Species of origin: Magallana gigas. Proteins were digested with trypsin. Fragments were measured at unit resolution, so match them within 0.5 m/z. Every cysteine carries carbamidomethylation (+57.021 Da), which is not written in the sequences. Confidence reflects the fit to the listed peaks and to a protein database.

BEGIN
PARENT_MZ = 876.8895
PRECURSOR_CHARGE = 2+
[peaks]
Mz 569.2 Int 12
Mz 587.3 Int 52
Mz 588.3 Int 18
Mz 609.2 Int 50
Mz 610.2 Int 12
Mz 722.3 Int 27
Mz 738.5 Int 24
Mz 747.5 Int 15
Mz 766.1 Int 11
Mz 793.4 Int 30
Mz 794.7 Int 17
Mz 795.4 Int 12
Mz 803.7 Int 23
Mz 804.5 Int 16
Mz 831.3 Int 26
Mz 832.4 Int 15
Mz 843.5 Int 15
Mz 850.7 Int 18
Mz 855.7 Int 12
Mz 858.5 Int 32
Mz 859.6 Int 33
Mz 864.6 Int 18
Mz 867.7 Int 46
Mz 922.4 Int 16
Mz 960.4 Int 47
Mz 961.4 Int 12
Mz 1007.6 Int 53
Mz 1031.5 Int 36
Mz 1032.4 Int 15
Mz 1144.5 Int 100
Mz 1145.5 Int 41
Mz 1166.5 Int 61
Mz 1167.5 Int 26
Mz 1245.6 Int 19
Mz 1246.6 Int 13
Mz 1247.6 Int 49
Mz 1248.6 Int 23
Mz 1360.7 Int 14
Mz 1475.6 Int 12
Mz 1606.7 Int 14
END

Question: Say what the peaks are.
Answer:
mz,ion
609.2,y5+
722.3,y6+
793.4,y7+
922.4,y8+
1166.5,y10+
587.3,b6+
831.3,b8+
960.4,b9+
1031.5,b10+
1144.5,b11+
1245.6,b12+
1360.7,b13+
1475.6,b14+
738.5,b14++
1606.7,b15+
569.2,b6-H2O+
867.7,p-H2O++
588.3,b6+ 13C
610.2,y5+ 13C
832.4,b8+ 13C
961.4,b9+ 13C
1032.4,b10+ 13C
1145.5,b11+ 13C
1167.5,y10+ 13C
1246.6,b12+ 13C

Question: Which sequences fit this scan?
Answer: GGTDKQPFEAITDDMQ
Match confidence: 99%
Next best: none in contention

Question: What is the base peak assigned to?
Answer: The ion at m/z 1144.5 is b11+, corresponding to the first 11 residues (GGTDKQPFEAI), charge 1+.

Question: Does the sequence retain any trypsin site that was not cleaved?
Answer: 1, namely after K5.